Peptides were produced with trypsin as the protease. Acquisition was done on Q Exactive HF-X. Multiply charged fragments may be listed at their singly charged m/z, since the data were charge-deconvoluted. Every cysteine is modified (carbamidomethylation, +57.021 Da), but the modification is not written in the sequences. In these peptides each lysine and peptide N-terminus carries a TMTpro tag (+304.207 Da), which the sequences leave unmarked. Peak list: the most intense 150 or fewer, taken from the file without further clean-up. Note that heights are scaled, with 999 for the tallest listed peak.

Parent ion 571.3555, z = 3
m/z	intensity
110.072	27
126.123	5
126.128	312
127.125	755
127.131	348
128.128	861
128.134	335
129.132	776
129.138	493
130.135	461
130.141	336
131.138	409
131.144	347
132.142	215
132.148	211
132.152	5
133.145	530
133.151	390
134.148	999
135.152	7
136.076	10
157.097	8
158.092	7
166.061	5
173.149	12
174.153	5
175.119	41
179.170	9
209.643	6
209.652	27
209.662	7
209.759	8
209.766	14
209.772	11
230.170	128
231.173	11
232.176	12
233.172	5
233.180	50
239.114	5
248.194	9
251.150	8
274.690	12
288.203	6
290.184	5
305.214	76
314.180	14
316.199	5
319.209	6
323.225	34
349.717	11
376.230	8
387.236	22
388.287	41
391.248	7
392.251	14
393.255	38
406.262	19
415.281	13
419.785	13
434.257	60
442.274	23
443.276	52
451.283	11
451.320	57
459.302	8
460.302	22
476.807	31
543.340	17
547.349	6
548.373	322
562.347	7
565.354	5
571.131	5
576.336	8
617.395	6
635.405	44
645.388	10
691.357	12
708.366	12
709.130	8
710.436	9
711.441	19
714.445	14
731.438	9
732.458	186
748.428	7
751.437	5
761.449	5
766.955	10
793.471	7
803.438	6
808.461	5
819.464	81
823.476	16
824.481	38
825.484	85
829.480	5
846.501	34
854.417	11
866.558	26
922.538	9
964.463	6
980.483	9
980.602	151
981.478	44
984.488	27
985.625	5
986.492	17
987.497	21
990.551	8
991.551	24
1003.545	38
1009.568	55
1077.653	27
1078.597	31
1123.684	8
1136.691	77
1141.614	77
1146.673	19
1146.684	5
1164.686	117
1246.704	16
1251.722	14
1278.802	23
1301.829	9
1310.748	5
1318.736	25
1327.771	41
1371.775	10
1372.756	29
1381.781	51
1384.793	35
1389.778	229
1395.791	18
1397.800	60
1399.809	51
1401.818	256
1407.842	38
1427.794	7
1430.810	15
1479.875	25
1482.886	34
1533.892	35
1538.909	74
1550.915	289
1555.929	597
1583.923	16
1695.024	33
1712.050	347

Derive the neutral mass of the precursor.
A neutral mass of 1711.045 Da follows from (m/z − 1.00728) × 3.

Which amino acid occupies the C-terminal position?
Lysine, K.

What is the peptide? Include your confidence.
EKNPSPK
ID confidence: 99%
Could also be: none

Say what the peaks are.
126.123 -> reporter ion; 126.128 -> reporter ion; 127.125 -> reporter ion; 127.131 -> reporter ion; 128.128 -> reporter ion; 128.134 -> reporter ion; 129.132 -> reporter ion; 129.138 -> reporter ion; 130.135 -> reporter ion; 130.141 -> reporter ion; 131.138 -> reporter ion; 131.144 -> reporter ion; 132.142 -> reporter ion; 132.148 -> reporter ion; 132.152 -> reporter ion; 133.145 -> reporter ion; 133.151 -> reporter ion; 134.148 -> reporter ion; 135.152 -> reporter ion; 274.690 -> y2++; 305.214 -> cleaved tag; 406.262 -> a1; 434.257 -> b1; 451.320 -> y1; 548.373 -> y2; 565.354 -> parent-H2O+++; 617.395 -> y3-H2O; 635.405 -> y3; 714.445 -> y4-H2O; 731.438 -> KNPS internal; 732.458 -> y4; 829.480 -> y5-NH3; 846.501 -> y5; 866.558 -> b2; 980.602 -> b3; 1077.653 -> b4; 1136.691 -> a5; 1146.673 -> b5-H2O; 1164.686 -> b5; 1278.802 -> y6; 1712.050 -> parent

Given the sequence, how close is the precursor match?
Theoretical m/z 571.3556; mass error -0.2 ppm.

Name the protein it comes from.
Nuclear ubiquitous casein and cyclin-dependent kinase substrate 1 isoform X1 (NUCKS1, A0A9F2QAH8), residues 249 to 255.